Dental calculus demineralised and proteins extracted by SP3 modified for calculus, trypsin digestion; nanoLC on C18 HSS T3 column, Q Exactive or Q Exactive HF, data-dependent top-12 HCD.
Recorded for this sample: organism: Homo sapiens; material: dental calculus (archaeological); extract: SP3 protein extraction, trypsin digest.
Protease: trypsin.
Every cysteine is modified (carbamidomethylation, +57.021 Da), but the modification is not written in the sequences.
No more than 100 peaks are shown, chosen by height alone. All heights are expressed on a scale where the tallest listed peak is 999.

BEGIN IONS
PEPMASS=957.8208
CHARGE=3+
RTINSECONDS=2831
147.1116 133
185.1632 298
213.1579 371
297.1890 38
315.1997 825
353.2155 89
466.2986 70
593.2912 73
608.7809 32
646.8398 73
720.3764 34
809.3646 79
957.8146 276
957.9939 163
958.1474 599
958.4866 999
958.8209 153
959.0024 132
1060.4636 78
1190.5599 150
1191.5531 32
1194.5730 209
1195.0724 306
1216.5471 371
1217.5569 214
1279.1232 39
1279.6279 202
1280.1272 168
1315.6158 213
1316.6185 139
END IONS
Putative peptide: VIISAPAKNEDATFVVGVNHTDYDPAK 0.90
Modifications: none; Molecular formula: C128H199N33O42; Mass error: -1.6 ppm; Observed mass: 2870.441 Da; Stretches of unproven order: V1-I2, I3-A5, P6-V15, G17-V18, N19-H20, T21-D22, Y23-D24, P25-A26
Marked peaks: 958.4866 precursor+++ 13C2, 315.1997 y3, 958.1474 precursor+++ 13C, 1216.5471 y11, 213.1579 b2, 1195.0724 y22++ 13C, 185.1632 a2, 957.8146 precursor+++, 1217.5569 y11 13C, 1315.6158 y12, 1194.5730 y22++, 958.8209 precursor+++ 13C3, 1316.6185 y12 13C, 147.1116 y1, 809.3646 y7, 1060.4636 y9, 593.2912 y5, 646.8398 b13-H2O++, 466.2986 b5-H2O, 1279.1232 b24++, 297.1890 y3-H2O, 720.3764 b14-H2O++, 608.7809 y11++